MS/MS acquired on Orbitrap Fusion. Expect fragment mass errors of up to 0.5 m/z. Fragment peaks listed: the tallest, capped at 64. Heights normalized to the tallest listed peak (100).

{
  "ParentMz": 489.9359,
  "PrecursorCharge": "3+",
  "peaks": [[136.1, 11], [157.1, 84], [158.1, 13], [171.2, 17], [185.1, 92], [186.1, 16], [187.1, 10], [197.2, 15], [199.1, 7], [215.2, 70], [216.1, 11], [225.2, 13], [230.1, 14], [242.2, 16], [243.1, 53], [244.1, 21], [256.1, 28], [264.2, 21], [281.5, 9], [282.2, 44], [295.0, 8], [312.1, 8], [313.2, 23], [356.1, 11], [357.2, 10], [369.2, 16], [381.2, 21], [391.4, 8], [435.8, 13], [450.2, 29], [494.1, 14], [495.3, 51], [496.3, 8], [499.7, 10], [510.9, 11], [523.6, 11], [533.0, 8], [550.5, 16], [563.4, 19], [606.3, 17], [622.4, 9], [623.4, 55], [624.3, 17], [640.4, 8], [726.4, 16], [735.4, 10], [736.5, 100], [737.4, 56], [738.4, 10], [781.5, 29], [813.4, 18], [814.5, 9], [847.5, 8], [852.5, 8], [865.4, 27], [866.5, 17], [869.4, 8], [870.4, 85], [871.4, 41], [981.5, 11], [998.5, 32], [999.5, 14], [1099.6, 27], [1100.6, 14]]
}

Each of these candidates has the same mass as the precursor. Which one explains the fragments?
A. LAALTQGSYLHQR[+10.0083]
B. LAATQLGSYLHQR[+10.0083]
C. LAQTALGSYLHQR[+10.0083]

A.

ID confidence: 99%
Fragment matches:
185.1,y1 or b2
870.4,y7
157.1,a2
282.2,y4^2+
871.4,y7 M+1
998.5,y8
450.2,y3
256.1,b3
1099.6,y9
313.2,y2
563.4,y4
813.4,y6
550.5,y9^2+
369.2,b4
726.4,y5
1100.6,y9 M+1
999.5,y8 M+1
435.8,y7^2+
981.5,y8-NH3
136.1,imm. Y
499.7,y8^2+
814.5,y6 M+1